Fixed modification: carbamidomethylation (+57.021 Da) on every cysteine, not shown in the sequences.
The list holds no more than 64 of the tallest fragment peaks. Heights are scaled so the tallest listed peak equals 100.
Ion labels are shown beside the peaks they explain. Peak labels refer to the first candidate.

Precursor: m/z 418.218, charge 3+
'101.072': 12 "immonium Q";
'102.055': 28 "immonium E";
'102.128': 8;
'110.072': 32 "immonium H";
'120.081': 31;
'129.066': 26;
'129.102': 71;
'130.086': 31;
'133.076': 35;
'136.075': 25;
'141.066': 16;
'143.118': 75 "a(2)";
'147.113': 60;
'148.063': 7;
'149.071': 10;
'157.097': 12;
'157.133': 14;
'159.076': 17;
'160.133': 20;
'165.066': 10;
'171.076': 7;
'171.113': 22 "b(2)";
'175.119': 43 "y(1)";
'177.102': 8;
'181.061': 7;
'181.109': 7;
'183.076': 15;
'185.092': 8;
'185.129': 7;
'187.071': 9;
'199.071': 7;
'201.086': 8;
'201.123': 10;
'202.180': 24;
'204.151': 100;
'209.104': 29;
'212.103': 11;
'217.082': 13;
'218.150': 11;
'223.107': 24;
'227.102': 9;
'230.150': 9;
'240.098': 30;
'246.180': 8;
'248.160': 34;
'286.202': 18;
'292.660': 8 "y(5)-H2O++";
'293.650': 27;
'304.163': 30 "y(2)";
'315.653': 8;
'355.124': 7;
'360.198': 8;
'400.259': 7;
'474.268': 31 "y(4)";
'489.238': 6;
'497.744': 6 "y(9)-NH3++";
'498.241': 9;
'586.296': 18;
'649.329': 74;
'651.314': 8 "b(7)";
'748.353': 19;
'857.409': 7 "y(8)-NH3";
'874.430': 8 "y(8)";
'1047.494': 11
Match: AVAHTGNQGIER
Probability: 99%
Intensity explained: 24%
Species: Danio rerio
Residues the ladder does not order: A1-V2, A3-H4, T5-N7, G9-I10

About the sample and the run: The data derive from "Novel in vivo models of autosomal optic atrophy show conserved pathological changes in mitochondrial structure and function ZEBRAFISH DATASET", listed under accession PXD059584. The biological material was derived from Danio rerio. 25 larval heads lysed in LYSE buffer with beads and sonication; iST kit (PreOmics) digestion; C18 nano-LC (Ultimate 3000 RSLCnano) on Q Exactive, HCD; MaxQuant label-free quantification. Sample conditions: material: larval heads. Protease: trypsin. What were the spectra measured on? Q Exactive. Peaks come from MaxQuant's processed lists, in which most multiply charged fragments are given as 1+.